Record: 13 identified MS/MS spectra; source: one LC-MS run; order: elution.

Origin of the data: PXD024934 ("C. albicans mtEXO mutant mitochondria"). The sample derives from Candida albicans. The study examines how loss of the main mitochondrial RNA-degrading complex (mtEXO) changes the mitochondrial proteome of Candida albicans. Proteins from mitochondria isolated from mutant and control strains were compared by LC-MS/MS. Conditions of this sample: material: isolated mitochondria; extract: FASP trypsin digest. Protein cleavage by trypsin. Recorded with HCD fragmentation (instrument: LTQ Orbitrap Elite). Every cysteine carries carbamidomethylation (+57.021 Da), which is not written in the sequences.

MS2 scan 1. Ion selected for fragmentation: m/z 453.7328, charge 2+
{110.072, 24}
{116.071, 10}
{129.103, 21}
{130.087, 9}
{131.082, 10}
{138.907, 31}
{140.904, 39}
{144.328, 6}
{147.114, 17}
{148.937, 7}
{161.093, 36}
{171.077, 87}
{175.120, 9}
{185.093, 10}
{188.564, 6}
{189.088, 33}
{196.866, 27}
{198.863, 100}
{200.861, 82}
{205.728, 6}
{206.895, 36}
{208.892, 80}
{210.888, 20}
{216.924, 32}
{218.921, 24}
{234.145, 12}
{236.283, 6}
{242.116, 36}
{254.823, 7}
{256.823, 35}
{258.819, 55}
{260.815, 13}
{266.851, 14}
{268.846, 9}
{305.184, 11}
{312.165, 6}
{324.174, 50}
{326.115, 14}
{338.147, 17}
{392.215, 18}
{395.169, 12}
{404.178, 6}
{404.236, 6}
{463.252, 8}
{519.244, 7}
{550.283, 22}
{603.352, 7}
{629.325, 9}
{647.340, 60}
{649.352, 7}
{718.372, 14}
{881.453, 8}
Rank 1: TSAPSASASK
Chance of being right: 0.99
Calculated monoisotopic mass: 905.4454 Da | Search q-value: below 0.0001 | Protein: Uncharacterized protein (CAALFM_C111200WA, A0A1D8PF42) | Residues: 32-41 | Species: Candida albicans
Peak annotations: 171.077 is b2-H2O; 647.340 is y7; 324.174 is y7²⁺; 242.116 is b3-H2O; 161.093 is a2; 189.088 is b2; 550.283 is y6; 129.103 is y1-H2O; 392.215 is y4; 147.114 is y1; 718.372 is y8; 234.145 is y2; 305.184 is y3; 629.325 is y7-H2O; 130.087 is y1-NH3; 463.252 is y5

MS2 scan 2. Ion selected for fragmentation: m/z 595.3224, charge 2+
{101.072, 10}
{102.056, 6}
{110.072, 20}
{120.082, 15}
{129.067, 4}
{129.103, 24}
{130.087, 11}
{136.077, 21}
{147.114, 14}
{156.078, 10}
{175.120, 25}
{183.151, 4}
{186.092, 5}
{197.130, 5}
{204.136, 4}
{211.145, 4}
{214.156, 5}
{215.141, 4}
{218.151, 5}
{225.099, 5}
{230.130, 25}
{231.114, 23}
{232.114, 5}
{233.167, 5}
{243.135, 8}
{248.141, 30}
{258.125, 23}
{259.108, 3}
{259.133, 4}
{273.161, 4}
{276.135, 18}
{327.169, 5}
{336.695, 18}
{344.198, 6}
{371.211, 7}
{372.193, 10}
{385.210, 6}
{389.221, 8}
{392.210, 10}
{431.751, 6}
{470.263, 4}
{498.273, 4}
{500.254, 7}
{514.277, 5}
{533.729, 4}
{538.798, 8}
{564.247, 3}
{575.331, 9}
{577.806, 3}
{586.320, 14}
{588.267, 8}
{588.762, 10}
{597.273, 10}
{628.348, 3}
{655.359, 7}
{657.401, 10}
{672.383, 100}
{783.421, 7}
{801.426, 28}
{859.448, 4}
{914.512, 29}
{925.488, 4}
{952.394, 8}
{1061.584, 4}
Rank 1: QFIEPGTNKR
Chance of being right: 0.99
Calculated monoisotopic mass: 1188.6251 Da | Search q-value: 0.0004 | Protein: Mitochondrial 37S ribosomal protein MRPS28 (CAALFM_CR01370CA, A0A1D8PRY0) | Residues: 41-50 | Species: Candida albicans
Peak annotations: 672.383 is y6; 248.141 is a2; 914.512 is y8; 801.426 is y7; 175.120 is y1; 258.125 is b2-H2O; 276.135 is b2; 336.695 is y6²⁺; 120.082 is imm F; 586.320 is precursor-H2O²⁺; 372.193 is b3-NH3; 101.072 is a1; 392.210 is y7-H2O²⁺; 575.331 is y5; 243.135 is internal IE; 389.221 is b3; 500.254 is b4-H2O; 371.211 is b3-H2O; 655.359 is y6-NH3; 783.421 is y7-H2O; 102.056 is imm E; 1061.584 is y9; 215.141 is internal IE-CO; 498.273 is internal PGTNK; 259.108 is b2-NH3

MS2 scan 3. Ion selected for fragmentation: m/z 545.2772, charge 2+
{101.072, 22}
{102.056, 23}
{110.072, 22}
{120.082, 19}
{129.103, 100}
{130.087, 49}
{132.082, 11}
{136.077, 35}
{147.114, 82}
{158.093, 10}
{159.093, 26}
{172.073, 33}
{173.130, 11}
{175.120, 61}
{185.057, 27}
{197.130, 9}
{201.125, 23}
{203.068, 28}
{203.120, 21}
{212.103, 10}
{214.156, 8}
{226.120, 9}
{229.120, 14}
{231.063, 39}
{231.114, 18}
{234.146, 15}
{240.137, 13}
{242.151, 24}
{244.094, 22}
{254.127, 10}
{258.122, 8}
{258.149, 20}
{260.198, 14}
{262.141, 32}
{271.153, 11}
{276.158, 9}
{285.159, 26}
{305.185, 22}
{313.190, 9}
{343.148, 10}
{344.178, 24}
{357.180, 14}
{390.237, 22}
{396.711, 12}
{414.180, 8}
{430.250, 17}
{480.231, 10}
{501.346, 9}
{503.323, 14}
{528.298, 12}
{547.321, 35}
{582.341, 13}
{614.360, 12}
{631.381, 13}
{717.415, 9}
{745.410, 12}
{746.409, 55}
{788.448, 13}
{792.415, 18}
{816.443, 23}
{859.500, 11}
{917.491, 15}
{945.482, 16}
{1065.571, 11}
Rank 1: DDLDQIKDK
Chance of being right: 0.99
Calculated monoisotopic mass: 1088.5350 Da | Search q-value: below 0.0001 | Protein: pyridoxal 5'-phosphate synthase (PDX3, A0A1D8PSU2) | Residues: 199-207 | Species: Candida albicans
Peak annotations: 129.103 is y1-H2O; 147.114 is y1; 746.409 is y6; 130.087 is y1-NH3; 231.063 is b2; 262.141 is y2; 203.068 is a2; 390.237 is y3; 101.072 is imm Q; 430.250 is y7²⁺; 503.323 is y4; 357.180 is internal LDQ; 631.381 is y5; 614.360 is y5-NH3; 859.500 is y7

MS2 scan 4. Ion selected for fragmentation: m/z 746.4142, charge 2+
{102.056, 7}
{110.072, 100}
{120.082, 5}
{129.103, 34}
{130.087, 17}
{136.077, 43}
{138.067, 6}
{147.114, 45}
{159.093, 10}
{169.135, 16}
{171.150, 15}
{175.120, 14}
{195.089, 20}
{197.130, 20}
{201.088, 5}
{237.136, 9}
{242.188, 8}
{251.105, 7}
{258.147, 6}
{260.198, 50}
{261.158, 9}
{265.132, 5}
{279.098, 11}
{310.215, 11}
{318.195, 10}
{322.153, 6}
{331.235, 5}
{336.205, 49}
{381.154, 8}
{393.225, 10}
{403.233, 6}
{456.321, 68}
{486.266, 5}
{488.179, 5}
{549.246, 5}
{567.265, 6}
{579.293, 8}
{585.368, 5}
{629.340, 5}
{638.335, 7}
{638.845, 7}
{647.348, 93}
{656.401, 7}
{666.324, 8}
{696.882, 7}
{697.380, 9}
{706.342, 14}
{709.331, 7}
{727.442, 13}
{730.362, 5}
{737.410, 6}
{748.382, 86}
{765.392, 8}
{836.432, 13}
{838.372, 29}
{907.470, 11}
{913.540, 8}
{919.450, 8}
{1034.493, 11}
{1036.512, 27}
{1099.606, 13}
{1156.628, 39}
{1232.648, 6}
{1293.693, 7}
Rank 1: VVHGGESVAAEPVLK
Chance of being right: 0.99
Calculated monoisotopic mass: 1490.8093 Da | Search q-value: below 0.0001 | Protein: Uncharacterized protein (CAALFM_C600930CA, Q59WV8) | Residues: 112-126 | Species: Candida albicans
Peak annotations: 110.072 is imm H; 647.348 is y13²⁺; 456.321 is y4; 260.198 is y2; 336.205 is b3; 147.114 is y1; 1156.628 is y12; 129.103 is y1-H2O; 1036.512 is b11; 195.089 is internal HG; 197.130 is internal PV; 130.087 is y1-NH3; 169.135 is internal PV-CO; 171.150 is a2; 836.432 is b9; 727.442 is y7; 1099.606 is y11; 310.215 is internal PVL; 907.470 is b10; 318.195 is b3-H2O; 393.225 is b4; 237.136 is internal VH; 697.380 is y14²⁺ 13C; 765.392 is b8; 913.540 is y9; 381.154 is internal HGGE; 242.188 is y2-H2O; 579.293 is b6; 666.324 is b7; 656.401 is y6; 102.056 is imm E; 696.882 is y14²⁺; 1293.693 is y13; 737.410 is precursor-H2O²⁺; 258.147 is internal SVA; 201.088 is internal AE; 585.368 is y5

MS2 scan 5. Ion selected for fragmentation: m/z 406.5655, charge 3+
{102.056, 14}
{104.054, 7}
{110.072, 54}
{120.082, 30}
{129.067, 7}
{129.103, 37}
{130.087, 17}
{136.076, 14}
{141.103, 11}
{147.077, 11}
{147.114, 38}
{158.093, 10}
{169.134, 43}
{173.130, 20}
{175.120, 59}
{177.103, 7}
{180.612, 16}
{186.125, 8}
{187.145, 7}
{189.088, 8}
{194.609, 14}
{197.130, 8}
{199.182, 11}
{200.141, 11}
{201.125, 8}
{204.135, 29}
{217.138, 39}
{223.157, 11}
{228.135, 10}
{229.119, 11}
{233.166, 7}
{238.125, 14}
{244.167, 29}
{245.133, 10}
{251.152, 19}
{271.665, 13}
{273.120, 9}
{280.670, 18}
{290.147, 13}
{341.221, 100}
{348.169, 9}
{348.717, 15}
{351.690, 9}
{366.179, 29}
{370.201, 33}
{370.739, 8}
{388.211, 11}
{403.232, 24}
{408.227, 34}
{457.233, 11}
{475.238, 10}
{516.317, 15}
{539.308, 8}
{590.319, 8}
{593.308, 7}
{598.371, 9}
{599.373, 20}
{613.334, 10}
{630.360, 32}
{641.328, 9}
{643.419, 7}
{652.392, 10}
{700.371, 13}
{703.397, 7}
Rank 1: HIHSINLLDR
Chance of being right: 0.99
Calculated monoisotopic mass: 1216.6677 Da | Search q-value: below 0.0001 | Protein: Dap2p (DAP2, A0A1D8PNK0) | Residues: 487-496 | Species: Candida albicans
Peak annotations: 341.221 is internal INL; 175.120 is y1; 110.072 is imm H; 370.201 is b3-H2O; 630.360 is y5; 403.232 is y3; 251.152 is b2; 516.317 is y4; 194.609 is b3²⁺; 238.125 is b4²⁺; 290.147 is y2; 223.157 is a2; 229.119 is b4-H2O²⁺; 388.211 is b3; 457.233 is b4-H2O; 613.334 is y5-NH3; 158.093 is y1-NH3; 273.120 is y2-NH3; 351.690 is b6²⁺

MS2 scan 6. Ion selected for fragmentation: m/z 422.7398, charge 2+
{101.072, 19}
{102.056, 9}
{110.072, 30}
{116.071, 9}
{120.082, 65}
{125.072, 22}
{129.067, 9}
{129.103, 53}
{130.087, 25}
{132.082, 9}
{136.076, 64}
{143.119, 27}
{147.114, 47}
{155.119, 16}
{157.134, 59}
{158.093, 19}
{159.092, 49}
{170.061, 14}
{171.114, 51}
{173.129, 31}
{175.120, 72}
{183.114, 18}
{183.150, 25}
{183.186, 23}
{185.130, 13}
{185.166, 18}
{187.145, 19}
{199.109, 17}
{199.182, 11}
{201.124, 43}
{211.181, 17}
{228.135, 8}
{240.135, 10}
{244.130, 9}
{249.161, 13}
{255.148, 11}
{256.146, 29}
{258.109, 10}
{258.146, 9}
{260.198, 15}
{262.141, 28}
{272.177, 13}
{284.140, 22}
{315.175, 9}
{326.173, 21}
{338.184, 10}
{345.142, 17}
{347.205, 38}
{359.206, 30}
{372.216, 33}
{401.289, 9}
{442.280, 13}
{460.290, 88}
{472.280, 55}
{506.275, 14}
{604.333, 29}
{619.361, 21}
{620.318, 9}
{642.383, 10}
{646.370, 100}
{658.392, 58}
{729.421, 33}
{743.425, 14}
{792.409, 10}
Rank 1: TPWLTAR
Chance of being right: 0.99
Calculated monoisotopic mass: 843.4603 Da | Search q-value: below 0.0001 | Protein: Importin N-terminal domain-containing protein (CAALFM_C202720WA, A0A1D8PGN9) | Residues: 488-494 | Species: Candida albicans
Peak annotations: 646.370 is y5; 460.290 is y4; 175.120 is y1; 171.114 is a2; 159.092 is imm W; 347.205 is y3; 372.216 is y6²⁺; 158.093 is y1-NH3; 199.109 is b2; 743.425 is y6; 442.280 is y4-H2O; 315.175 is y5-NH3²⁺

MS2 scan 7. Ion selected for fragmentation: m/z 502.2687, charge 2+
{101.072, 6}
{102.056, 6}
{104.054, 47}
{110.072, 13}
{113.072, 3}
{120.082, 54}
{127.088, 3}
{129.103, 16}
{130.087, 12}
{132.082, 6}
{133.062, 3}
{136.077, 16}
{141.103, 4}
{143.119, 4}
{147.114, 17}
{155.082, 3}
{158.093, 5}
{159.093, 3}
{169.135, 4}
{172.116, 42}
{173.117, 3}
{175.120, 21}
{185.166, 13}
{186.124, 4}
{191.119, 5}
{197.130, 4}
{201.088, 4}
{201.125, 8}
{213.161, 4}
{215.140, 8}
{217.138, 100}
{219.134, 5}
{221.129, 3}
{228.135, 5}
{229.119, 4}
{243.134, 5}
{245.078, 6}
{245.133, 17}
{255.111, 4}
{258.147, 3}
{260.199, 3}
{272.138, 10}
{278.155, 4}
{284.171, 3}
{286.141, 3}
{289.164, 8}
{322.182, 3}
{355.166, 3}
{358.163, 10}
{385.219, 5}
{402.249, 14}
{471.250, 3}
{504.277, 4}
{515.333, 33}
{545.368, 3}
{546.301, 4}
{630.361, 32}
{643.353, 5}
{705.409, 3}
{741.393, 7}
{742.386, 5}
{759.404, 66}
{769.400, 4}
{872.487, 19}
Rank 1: MLEDIINR
Chance of being right: 0.99
Calculated monoisotopic mass: 1002.5168 Da | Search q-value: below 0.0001 | Protein: Mitochondrial 54S ribosomal protein YmL8 (MRPL8, Q59RQ4) | Residues: 92-99 | Species: Candida albicans
Peak annotations: 217.138 is a2; 759.404 is y6; 104.054 is imm M; 515.333 is y4; 630.361 is y5; 175.120 is y1; 872.487 is y7; 245.133 is b2; 402.249 is y3; 272.138 is y2-NH3; 358.163 is internal LED; 289.164 is y2; 201.125 is internal DI-CO; 215.140 is internal LE-CO; 741.393 is y6-H2O; 245.078 is internal ED; 102.056 is imm E; 243.134 is internal LE; 385.219 is y3-NH3; 158.093 is y1-NH3; 228.135 is internal IN; 229.119 is internal DI; 471.250 is internal LEDI

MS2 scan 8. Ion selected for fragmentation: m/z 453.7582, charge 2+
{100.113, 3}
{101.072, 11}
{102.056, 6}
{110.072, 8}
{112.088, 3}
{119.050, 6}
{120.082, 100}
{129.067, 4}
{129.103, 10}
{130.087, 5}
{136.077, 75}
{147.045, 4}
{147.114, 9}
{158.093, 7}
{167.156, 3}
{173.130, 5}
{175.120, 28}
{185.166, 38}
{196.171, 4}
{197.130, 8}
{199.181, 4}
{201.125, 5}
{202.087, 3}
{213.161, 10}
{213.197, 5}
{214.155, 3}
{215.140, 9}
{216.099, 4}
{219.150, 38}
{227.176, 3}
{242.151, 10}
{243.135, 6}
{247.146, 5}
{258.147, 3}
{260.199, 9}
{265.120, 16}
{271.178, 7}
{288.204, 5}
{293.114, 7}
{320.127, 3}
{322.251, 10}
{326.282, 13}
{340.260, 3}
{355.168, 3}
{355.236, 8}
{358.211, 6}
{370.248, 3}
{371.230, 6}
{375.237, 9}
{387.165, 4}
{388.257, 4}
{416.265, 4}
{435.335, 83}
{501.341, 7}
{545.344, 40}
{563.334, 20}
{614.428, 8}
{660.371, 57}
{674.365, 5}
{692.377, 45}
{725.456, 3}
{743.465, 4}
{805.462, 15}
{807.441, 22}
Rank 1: VFDGISLR
Chance of being right: 0.99
Calculated monoisotopic mass: 905.4971 Da | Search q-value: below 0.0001 | Protein: Mannosyltransferase (ECM39, Q5A5B6) | Residues: 481-488 | Species: Candida albicans
Peak annotations: 120.082 is imm F; 660.371 is y6; 545.344 is y5; 219.150 is a2; 175.120 is y1; 807.441 is y7; 375.237 is y3; 158.093 is y1-NH3; 271.178 is y2-NH3; 358.211 is y3-NH3; 371.230 is internal GISL; 247.146 is b2; 288.204 is y2; 320.127 is internal FDG; 258.147 is internal GIS; 112.088 is imm R-NH3
Probable second peptide in the scan: VLEFQIR (2+), giving 213.161 is b2; 416.265 is y3; 563.334 is y4; 692.377 is y5; 805.462 is y6

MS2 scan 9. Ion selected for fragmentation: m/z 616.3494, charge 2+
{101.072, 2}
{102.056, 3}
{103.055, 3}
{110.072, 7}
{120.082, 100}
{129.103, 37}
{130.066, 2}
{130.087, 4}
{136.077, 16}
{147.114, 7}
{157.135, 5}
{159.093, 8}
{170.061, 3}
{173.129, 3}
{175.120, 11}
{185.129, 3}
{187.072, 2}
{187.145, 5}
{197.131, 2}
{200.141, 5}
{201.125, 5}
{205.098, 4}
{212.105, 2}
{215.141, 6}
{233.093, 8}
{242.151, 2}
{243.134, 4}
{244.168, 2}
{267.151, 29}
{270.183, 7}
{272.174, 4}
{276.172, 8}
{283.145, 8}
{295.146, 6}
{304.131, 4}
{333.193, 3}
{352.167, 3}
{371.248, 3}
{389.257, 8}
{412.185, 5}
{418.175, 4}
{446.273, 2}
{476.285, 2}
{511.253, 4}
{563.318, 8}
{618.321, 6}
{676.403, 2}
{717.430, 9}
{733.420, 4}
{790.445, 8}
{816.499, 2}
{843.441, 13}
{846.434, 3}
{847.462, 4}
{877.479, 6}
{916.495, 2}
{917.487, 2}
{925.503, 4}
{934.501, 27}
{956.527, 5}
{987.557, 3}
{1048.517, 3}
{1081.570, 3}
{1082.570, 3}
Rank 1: FKLPNAEVWK
Chance of being right: 0.90
Calculated monoisotopic mass: 1230.6761 Da | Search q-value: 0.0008 | Protein: Elongation of fatty acids protein (CAALFM_C305280CA, Q5AN96) | Residues: 5-14 | Species: Candida albicans
Peak annotations: 120.082 is imm F; 129.103 is y1-H2O; 843.441 is y7; 276.172 is b2; 389.257 is b3; 159.093 is imm W; 147.114 is y1; 956.527 is y8; 412.185 is internal PNAE; 511.253 is internal PNAEV; 130.087 is y1-NH3; 102.056 is imm E; 371.248 is b3-H2O; 333.193 is y2
Probable second peptide in the scan: FFGSGGLSSTIR (2+), giving 175.120 is y1; 295.146 is b2; 352.167 is b3; 476.285 is y4; 563.318 is y5; 676.403 is y6; 733.420 is y7; 790.445 is y8; 877.479 is y9; 934.501 is y10; 1081.570 is y11

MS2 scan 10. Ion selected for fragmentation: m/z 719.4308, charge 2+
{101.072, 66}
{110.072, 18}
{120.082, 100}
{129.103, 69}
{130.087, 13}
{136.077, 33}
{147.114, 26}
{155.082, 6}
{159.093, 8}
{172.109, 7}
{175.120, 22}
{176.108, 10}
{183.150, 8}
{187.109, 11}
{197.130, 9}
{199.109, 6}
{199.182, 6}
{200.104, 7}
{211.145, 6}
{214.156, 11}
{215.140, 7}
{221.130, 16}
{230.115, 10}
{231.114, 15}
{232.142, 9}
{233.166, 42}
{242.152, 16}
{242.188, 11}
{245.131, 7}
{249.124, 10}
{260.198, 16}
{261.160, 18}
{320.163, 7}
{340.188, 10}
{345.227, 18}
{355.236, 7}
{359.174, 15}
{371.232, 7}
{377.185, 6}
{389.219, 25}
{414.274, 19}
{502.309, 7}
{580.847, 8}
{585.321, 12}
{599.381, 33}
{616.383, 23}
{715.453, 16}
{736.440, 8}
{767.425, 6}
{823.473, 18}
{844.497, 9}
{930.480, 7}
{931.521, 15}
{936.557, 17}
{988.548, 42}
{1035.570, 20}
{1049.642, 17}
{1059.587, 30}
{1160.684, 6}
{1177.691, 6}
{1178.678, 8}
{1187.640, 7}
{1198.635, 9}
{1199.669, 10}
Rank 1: FLQLLSHPIELK
Chance of being right: 0.99
Calculated monoisotopic mass: 1436.8391 Da | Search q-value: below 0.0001 | Protein: Squalene synthase ERG9 (ERG9, A0A1D8PI71) | Residues: 4-15 | Species: Candida albicans
Peak annotations: 120.082 is imm F; 129.103 is y1-H2O; 101.072 is imm Q; 233.166 is a2; 599.381 is y5; 147.114 is y1; 389.219 is b3; 823.473 is y7; 261.160 is b2; 110.072 is imm H; 1049.642 is y9; 936.557 is y8; 260.198 is y2; 130.087 is y1-NH3; 242.188 is y2-H2O; 340.188 is internal PIE; 736.440 is y6; 580.847 is y10-NH3²⁺; 502.309 is b4; 371.232 is y3-H2O; 355.236 is internal LQL; 1177.691 is y10; 1160.684 is y10-NH3

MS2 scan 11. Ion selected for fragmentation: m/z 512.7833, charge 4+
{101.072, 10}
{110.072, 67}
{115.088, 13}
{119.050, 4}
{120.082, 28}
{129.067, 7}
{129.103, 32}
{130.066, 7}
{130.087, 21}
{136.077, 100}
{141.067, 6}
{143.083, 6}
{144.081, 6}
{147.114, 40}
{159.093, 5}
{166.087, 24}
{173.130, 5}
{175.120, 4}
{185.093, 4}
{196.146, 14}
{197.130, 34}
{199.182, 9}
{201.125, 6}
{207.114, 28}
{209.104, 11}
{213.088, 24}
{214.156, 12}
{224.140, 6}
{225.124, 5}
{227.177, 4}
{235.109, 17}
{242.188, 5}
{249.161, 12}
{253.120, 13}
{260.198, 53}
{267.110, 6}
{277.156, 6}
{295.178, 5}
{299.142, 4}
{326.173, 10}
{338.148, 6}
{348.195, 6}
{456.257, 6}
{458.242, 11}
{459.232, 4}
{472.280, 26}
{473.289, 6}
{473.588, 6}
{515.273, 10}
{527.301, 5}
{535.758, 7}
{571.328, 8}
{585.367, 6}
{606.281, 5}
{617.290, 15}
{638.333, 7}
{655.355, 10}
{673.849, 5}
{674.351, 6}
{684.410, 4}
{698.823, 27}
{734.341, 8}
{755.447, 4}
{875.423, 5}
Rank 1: QLAYLIAHEWTHLPDIK
Chance of being right: 0.90
Calculated monoisotopic mass: 2047.0891 Da | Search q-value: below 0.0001 | Protein: ATP synthase complex assembly protein (CAALFM_C102290CA, A0A1D8PCP8) | Residues: 153-169 | Species: Candida albicans
Peak annotations: 136.077 is imm Y; 110.072 is imm H; 260.198 is y2; 147.114 is y1; 129.103 is y1-H2O; 207.114 is internal AY-CO; 472.280 is y4; 213.088 is internal PD; 130.087 is y1-NH3; 235.109 is internal AY; 249.161 is internal YL-CO; 214.156 is a2; 458.242 is b4-H2O; 209.104 is internal AH; 101.072 is a1; 326.173 is internal LPD; 199.182 is internal LI-CO; 571.328 is b5-H2O; 638.333 is y10²⁺; 224.140 is b2-H2O; 267.110 is internal HE; 348.195 is internal LAY; 585.367 is y5; 338.148 is internal AHE; 277.156 is internal YL; 674.351 is y11²⁺ 13C; 225.124 is b2-NH3; 295.178 is b3-H2O; 159.093 is imm W; 673.849 is y11²⁺; 242.188 is y2-H2O; 684.410 is b6-H2O; 227.177 is internal LI; 755.447 is b7-H2O; 185.093 is internal PD-CO

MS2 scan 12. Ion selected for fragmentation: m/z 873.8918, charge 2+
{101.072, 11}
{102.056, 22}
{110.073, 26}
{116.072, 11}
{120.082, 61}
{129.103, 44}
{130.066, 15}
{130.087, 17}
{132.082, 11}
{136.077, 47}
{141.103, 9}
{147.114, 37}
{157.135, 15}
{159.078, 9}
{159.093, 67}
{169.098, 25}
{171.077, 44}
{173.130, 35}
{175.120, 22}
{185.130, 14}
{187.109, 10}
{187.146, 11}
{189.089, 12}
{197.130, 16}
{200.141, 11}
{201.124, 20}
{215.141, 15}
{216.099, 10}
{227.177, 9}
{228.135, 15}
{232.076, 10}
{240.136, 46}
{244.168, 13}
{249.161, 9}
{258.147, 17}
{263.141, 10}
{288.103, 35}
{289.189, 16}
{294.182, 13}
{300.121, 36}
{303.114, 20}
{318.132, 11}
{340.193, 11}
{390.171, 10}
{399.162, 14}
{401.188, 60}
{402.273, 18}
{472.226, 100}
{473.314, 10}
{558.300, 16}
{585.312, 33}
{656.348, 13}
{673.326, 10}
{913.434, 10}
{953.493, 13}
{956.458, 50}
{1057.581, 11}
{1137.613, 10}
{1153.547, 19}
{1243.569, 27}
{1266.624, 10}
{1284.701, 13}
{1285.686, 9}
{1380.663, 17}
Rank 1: STEWGTEPWDTYFK
Chance of being right: 0.99
Calculated monoisotopic mass: 1745.7573 Da | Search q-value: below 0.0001 | Protein: Mannosyltransferase (ECM39, Q5A5B6) | Residues: 261-274 | Species: Candida albicans
Peak annotations: 159.093 is imm W; 120.082 is imm F; 956.458 is y7; 136.077 is imm Y; 171.077 is b2-H2O; 129.103 is y1-H2O; 147.114 is y1; 300.121 is b3-H2O; 1243.569 is y10; 102.056 is imm E; 130.087 is y1-NH3; 558.300 is y4; 294.182 is y2; 189.089 is b2; 318.132 is b3; 673.326 is y5

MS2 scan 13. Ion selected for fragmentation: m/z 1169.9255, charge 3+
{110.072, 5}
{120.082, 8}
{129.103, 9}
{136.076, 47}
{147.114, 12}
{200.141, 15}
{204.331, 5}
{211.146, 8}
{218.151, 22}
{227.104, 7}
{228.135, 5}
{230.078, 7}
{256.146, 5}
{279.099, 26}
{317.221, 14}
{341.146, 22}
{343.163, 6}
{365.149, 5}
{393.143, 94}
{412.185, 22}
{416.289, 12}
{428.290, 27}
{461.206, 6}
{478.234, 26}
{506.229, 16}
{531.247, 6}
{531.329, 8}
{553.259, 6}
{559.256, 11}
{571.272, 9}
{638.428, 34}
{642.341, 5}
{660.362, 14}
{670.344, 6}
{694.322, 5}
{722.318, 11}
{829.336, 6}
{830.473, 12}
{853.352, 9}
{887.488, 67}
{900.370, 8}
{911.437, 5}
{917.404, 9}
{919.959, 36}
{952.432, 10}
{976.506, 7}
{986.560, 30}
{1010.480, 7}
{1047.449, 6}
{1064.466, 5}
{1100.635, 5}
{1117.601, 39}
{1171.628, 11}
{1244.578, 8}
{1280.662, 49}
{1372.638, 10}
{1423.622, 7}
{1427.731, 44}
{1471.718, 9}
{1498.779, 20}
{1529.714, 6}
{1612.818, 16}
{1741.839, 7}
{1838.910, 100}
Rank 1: NMIHGITENYAQVGPWSYQFADYAIPLPLAK
Chance of being right: 0.90
Calculated monoisotopic mass: 3506.7333 Da | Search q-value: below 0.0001 | Protein: NAD-dependent epimerase/dehydratase domain-containing protein (CAALFM_C301610WA, A0A1D8PJA6) | Residues: 272-302 | Species: Candida albicans
Peak annotations: 136.076 is imm Y; 638.428 is y6; 428.290 is y4; 218.151 is y2; 200.141 is y2-H2O; 147.114 is y1; 1372.638 is b12; 129.103 is y1-H2O; 1471.718 is b13; 120.082 is imm F; 1244.578 is b11; 1010.480 is b9; 553.259 is b5; 1100.635 is y10; 110.072 is imm H